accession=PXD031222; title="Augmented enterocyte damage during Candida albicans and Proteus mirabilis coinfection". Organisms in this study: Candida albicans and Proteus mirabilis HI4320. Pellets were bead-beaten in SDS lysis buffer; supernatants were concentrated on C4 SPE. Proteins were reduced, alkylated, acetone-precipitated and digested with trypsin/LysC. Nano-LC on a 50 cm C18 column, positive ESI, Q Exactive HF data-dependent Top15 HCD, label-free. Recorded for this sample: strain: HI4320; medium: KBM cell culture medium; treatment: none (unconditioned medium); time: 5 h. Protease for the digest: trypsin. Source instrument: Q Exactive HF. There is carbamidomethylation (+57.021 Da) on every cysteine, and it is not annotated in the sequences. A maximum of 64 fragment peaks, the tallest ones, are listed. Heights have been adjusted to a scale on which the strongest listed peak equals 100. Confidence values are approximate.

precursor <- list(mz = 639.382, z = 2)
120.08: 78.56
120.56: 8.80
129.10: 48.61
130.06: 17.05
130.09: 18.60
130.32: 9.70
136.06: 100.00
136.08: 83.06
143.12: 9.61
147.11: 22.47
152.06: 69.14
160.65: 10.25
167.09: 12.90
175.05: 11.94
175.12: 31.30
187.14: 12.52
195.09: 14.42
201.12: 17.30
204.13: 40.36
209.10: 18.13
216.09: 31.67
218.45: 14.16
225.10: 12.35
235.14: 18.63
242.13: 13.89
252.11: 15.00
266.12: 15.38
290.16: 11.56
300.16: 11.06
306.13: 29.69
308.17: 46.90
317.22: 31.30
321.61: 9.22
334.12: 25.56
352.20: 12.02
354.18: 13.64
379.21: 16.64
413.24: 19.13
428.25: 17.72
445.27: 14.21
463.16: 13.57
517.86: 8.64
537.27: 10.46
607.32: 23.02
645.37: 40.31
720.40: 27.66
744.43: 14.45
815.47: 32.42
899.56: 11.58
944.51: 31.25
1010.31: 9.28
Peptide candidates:
1. IGHAVELIQLGK	near certain
PTMs: none; Chemical formula: C58H100N16O16; Calculated monoisotopic mass: 1276.7503 Da; Bonds covered: 8 of 11; Organism: Proteus mirabilis; Precursor neutral mass: 1276.749 Da; Specificity: one end was not made by the enzyme
What each peak is: 129.10 y1-H2O, 130.09 y1-NH3, 143.12 a2, 147.11 y1, 204.13 y2, 266.12 int(GHA), 290.16 b3-H2O, 308.17 b3, 317.22 y3, 379.21 b4, 413.24 int(AVEL), 428.25 y4-NH3, 445.27 y4, 607.32 b6, 720.40 b7, 899.56 y8, 944.51 b9-NH3